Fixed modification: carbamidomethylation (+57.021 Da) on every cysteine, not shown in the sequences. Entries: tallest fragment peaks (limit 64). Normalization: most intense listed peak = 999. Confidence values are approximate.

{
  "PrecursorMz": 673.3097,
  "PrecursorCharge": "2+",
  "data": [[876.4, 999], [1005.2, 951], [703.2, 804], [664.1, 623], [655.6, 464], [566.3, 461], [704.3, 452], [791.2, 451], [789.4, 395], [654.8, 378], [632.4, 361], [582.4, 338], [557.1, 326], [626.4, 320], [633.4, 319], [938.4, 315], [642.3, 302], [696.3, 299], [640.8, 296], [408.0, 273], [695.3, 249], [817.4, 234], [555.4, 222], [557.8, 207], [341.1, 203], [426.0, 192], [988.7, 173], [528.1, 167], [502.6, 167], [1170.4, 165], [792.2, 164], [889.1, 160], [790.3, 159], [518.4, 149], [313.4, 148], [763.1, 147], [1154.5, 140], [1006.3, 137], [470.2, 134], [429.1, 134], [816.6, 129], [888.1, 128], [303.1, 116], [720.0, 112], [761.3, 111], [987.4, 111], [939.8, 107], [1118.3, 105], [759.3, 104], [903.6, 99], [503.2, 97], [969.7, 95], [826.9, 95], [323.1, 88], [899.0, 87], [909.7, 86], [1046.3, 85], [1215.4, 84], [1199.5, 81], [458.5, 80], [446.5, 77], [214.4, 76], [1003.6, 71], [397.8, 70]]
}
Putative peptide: (+26)-NSLESYAFNM(ox)K
ID confidence: 85%
Modifications: an acetaldehyde adduct on the N-terminus and oxidation on M10
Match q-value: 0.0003
Source protein: Heat shock cognate 71 kDa protein (HSPA8, P11142)
Order taken from the database: N1-S2, N9-M10
Marked peaks: 408.0 = y(3)+, 555.4 = y(4)+, 626.4 = y(5)+, 789.4 = y(6)+, 876.4 = y(7)+, 1005.2 = y(8)+, 503.2 = y(8)++, 1118.3 = y(9)+, 341.1 = b(3)+, 470.2 = b(4)+, 557.1 = b(5)+, 791.2 = b(7)+, 938.4 = b(8)+, 1199.5 = b(10)+, 987.4 = y(8)-H2O+, 323.1 = b(3)-H2O+, 664.1 = precursor-H2O++, 790.3 = y(6)+ M+1, 792.2 = b(7)+ M+1, 1006.3 = y(8)+ M+1

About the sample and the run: Organism(s): Homo sapiens. The sample: strain: MCF-7; material: cells; extract: immunoprecipitate, in-gel trypsin digest. Proteolysis was carried out with trypsin. Fragment m/z values are accurate only to about 0.5.